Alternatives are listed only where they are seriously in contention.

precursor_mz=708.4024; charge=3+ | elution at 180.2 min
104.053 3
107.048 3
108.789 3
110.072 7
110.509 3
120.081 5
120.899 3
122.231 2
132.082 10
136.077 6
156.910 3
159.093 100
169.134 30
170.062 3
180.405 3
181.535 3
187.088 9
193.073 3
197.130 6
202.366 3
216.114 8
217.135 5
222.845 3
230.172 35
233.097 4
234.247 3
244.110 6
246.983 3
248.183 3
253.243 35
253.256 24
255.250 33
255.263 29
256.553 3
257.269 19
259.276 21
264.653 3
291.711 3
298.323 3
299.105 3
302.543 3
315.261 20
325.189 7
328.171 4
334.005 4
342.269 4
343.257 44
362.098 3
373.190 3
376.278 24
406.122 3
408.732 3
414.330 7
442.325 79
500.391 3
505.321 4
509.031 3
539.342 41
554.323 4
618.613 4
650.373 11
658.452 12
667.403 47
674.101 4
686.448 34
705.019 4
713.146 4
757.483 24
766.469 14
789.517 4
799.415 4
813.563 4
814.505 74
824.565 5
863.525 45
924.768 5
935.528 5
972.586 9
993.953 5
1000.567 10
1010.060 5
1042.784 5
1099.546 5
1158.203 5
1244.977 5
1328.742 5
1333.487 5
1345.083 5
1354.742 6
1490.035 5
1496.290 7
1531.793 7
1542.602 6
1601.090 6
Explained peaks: 104.053 (M immonium); 120.081 (F immonium); 136.077 (Y immonium); 159.093 (W immonium); 169.134 (internal VP-CO); 197.130 (internal VP); 216.114 (internal GW-CO); 230.172 (cleaved tag); 244.110 (internal GW); 315.261 (a1); 325.189 (internal PVQ); 328.171 (internal MPV); 343.257 (b1); 373.190 (internal PFAG); 376.278 (y1); 414.330 (a2); 442.325 (b2); 539.342 (y2); 650.373 (y3-NH3); 658.452 (a4); 667.403 (y3); 686.448 (b4); 757.483 (b5); 766.469 (y4); 814.505 (b6); 863.525 (y5)
Putative peptide: (+229.16)-IVPFAGWEMPVQYK(+229.16) (confidence 99%)
Modified residues: a TMT 6/10/11-plex tag on the N-terminus and a TMT 6/10/11-plex tag on K14
Elemental formula: C97[13C]8H157N19[15N]2O23S
Monoisotopic mass: 2122.1691 Da
Error: +7.7 ppm
Explained intensity: 61%
Backbone bonds with an ion: 10 of 13
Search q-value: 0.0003
Source protein: Aminomethyltransferase (MGAL_10B086367, A0A8B6FVJ7)
Residues: 47-60
Protein's organism: Mytilus galloprovincialis
Measured neutral mass: 2122.185 Da
Order not fixed by the main ion series: P3-F4, W7-M9

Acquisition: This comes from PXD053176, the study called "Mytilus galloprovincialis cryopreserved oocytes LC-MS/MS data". Sample species: Mytilus galloprovincialis. Experimental condition: material: oocytes; multiplexed conditions: seawater control, DMSO 1.5 M, ethylene glycol 1.5 M, each cryoprotectant with flash freezing or monitored slow freezing; fraction: 8. The protease here was trypsin. The mass spectrometer used for acquisition was LTQ Orbitrap Elite.